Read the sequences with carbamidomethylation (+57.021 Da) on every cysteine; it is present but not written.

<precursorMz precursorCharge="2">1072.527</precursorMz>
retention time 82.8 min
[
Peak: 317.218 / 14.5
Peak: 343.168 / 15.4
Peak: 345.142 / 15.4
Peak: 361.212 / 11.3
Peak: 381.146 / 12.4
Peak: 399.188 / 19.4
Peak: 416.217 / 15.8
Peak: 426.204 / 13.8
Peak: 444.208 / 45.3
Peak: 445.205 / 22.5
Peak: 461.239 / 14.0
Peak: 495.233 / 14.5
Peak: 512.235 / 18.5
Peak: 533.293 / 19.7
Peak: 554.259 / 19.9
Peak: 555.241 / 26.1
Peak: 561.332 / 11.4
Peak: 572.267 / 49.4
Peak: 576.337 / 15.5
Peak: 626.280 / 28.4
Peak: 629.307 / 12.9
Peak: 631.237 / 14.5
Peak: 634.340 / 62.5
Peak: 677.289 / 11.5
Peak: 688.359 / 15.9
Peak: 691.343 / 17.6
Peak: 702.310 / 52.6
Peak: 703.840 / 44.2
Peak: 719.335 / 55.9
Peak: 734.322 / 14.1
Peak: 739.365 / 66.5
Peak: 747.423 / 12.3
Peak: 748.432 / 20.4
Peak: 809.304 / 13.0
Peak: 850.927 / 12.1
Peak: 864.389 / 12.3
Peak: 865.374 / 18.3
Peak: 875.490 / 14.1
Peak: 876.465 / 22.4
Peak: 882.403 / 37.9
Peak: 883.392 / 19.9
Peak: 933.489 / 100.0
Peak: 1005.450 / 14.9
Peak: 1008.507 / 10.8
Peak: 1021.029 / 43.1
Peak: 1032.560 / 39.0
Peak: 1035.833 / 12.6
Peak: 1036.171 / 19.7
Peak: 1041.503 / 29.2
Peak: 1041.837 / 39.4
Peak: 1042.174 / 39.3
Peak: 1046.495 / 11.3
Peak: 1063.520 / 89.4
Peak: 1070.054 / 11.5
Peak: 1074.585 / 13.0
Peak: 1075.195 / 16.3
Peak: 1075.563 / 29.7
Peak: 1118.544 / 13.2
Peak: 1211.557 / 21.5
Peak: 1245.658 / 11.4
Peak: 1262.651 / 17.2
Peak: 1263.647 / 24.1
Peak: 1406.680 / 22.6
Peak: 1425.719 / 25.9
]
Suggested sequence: QTDVQFYTEVGELTTDLGK (50%); else QTDVQFYTEVGEITTDLGK (50%)
Mass alone cannot separate the I and L versions.
Annotated peaks for the first candidate: 317.218 = y3 | 533.293 = y5 | 634.340 = y6 | 747.423 = y7 | 876.465 = y8 | 933.489 = y9 | 1032.560 = y10 | 1262.651 = y12 | 1425.719 = y13 | 850.927 = y15++ | 345.142 = b3 | 444.208 = b4 | 572.267 = b5 | 719.335 = b6 | 882.403 = b7 | 1211.557 = b10 | 426.204 = b4-H2O | 554.259 = b5-H2O | 555.241 = b5-NH3 | 702.310 = b6-NH3 | 864.389 = b7-H2O | 865.374 = b7-NH3 | 691.343 = a6 | 1063.520 = precursor-H2O++ | 1263.647 = y12 iso1

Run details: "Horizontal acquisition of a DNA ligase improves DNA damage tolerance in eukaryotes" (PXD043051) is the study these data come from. The biological source of the sample is Adineta vaga. Experimental condition: material: whole animal soluble protein extract. Digested with trypsin. Measurements were performed with timsTOF Pro as the instrument.